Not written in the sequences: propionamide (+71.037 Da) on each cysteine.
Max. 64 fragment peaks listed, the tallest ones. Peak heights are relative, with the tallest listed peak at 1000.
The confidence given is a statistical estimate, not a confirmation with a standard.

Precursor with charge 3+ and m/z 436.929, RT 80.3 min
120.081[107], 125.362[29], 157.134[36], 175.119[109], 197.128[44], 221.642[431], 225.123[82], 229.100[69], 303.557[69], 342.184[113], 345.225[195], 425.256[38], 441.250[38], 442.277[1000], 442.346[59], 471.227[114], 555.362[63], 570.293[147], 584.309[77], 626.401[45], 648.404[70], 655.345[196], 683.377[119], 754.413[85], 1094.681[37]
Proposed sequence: VPMLELALPGLR
Certainty: 0.99
Alternative assignments: none
Monoisotopic mass: 1307.7635 Da
Matched intensity: 85%
From protein: Sulfotransferase 1B1 (SULT1B1, Q3T0Y3)
Residues: 79-90
Organism: Bos taurus
Order not fixed by the main ion series: V1-P2, M3-L4, G10-L11
Interpreted peaks:
120.081[107] "?", 125.362[29] "?", 157.134[36] "?", 175.119[109] "y(1)", 197.128[44] "b(2)", 221.642[431] "y(4)^2+", 225.123[82] "?", 229.100[69] "int PM", 303.557[69] "?", 342.184[113] "int PML", 345.225[195] "y(3)", 425.256[38] "y(4)-NH3", 441.250[38] "b(4)", 442.277[1000] "y(4)", 442.346[59] "?", 471.227[114] "int PMLE", 555.362[63] "y(5)", 570.293[147] "b(5)", 584.309[77] "int PMLEL", 626.401[45] "y(6)", 648.404[70] "?", 655.345[196] "int PMLELA", 683.377[119] "b(6)", 754.413[85] "b(7)", 1094.681[37] "?"

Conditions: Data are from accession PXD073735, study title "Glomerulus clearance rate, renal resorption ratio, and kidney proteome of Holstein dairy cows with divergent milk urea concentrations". The sample derives from Bos taurus. The study asks why Holstein dairy cows with high milk urea concentrations have lower renal clearance of urea, uric acid and creatinine. It compares renal clearance and the kidney cortex and medulla proteome of 9 high-milk-urea cows with 9 low-milk-urea cows kept on the same diet. Proteins were cut into peptides with trypsin. Analysis was carried out on Q Exactive HF.